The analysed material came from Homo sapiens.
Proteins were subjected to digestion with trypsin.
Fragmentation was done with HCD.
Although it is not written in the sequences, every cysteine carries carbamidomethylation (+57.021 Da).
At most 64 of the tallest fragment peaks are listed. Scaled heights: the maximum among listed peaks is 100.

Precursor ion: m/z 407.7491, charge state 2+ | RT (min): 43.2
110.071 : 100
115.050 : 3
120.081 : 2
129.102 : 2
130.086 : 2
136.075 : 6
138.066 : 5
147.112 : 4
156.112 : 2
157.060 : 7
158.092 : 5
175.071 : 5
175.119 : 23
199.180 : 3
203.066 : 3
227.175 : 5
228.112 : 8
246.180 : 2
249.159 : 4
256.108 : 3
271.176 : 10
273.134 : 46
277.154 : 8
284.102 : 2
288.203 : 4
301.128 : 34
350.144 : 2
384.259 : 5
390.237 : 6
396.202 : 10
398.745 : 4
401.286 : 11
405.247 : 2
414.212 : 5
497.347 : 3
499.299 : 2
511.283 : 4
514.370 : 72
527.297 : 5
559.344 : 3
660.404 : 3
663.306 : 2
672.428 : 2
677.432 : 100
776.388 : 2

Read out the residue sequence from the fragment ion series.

Given a precursor m/z of 407.7491 and a charge of 2+, the neutral mass equals 813.484 Da.

Beginning at water plus a proton (19.018), read the y ions from the C-terminus:
y1 175.119: +156.101 = R
y2 288.203: +113.084 = L/I
y3 401.286: +113.083 = L/I
y4 514.370: +113.084 = L/I
y5 677.432: +163.062 = Y
Beyond the last y ion, up to the whole peptide (MH+): 137.06 = H

Start at 1.007 (a proton) and follow the b series from the N-terminus:
b2 301.128: +300.121 = perhaps H + Y, or N + W (order unknown)
b3 414.212: +113.084 = L/I
b4 527.297: +113.085 = L/I
From the last b ion up to MH+ less water: 269.18 = perhaps L/I + R (order unknown)

Peptide matched to the spectrum: HYLLLR, computed mass 813.486 Da. The masses do not tell L from I, so that choice is not read from the ladders.

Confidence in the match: 0.99
Ions assigned: {"677.432": "y(5)", "110.071": "Imm-H", "514.370": "y(4)", "273.134": "a(2)", "301.128": "b(2)", "175.119": "y(1)", "401.286": "y(3)", "396.202": "b(3)-H2O", "271.176": "y(2)-NH3", "277.154": "int. YL", "136.075": "Imm-Y", "390.237": "int. YLL", "158.092": "y(1)-NH3", "227.175": "int. LL", "527.297": "b(4)", "414.212": "b(3)", "384.259": "y(3)-NH3", "288.203": "y(2)", "249.159": "int. YL-CO", "398.745": "precursor-H2O^2", "199.180": "int. LL-CO", "497.347": "y(4)-NH3", "660.404": "y(5)-NH3", "499.299": "a(4)"}